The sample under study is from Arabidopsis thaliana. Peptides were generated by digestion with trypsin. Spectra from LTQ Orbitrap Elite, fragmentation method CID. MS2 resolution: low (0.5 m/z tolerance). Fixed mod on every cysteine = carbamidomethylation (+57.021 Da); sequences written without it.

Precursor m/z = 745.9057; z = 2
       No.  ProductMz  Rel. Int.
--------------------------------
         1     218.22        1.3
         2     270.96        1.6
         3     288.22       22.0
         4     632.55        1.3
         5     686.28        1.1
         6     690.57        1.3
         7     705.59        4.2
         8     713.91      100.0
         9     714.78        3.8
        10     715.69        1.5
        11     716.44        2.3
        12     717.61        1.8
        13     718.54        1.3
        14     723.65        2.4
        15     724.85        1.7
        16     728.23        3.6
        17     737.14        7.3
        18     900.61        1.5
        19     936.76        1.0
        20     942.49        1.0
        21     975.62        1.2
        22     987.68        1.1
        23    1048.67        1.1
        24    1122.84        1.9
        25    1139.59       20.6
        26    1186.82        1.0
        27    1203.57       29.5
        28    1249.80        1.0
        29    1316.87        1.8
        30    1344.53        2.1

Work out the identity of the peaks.
y2 at 288.22, b6 at 690.57, p-H2O(2+) at 737.14, b8 at 900.61, b9 at 987.68, b11 at 1203.57

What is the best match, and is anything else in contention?
RVIM(+15.99)SSPLSTDLR [0.99]

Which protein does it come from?
Large ribosomal subunit protein uL24z (RPL26A, P51414), residues 27 to 39.

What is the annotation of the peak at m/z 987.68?
The signal at m/z 987.68 is annotated b9: the first 9 residues (RVIMSSPLS), charge 1+.

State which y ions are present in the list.
y2.

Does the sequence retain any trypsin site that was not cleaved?
1 found, after R1.